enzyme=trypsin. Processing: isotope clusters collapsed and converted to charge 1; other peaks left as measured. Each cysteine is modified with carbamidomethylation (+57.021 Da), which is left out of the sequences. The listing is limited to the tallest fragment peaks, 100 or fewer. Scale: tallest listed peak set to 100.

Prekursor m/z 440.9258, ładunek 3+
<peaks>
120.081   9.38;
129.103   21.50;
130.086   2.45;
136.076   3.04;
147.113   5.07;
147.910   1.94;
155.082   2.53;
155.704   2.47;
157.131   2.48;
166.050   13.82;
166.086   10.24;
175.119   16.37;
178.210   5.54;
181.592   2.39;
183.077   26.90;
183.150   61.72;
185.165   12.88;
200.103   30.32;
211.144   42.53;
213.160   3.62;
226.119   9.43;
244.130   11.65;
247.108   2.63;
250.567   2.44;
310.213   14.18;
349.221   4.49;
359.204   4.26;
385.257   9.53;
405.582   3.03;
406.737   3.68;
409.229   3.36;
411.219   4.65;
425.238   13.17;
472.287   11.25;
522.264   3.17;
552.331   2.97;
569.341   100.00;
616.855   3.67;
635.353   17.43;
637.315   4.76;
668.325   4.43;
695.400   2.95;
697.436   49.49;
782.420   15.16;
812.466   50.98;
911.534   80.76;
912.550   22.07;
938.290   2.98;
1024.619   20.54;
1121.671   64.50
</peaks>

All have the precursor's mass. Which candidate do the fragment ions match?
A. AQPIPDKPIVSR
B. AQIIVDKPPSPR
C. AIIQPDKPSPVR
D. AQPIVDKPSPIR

Answer: D (AQPIVDKPSPIR). Matched ions (b and y): 5 for A, 4 for B, 1 for C and 12 for D.

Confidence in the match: confident, 99%
Peak labels:
* 569.34 = y5
* 911.53 = y8
* 1121.67 = y10
* 183.15 = internal-PI-CO
* 812.47 = y7
* 697.44 = y6
* 211.14 = internal-PI
* 200.10 = b2
* 183.08 = b2-NH3
* 1024.62 = y9
* 175.12 = y1
* 310.21 = internal-PIV
* 425.24 = internal-PIVD
* 185.17 = internal-IV-CO
* 244.13 = internal-DK
* 472.29 = y4
* 385.26 = y3
* 226.12 = internal-QP
* 349.22 = y6(2+)
* 406.74 = y7(2+)
* 616.86 = y11-NH3(2+)
* 213.16 = internal-IV
* 552.33 = y10-H2O(2+)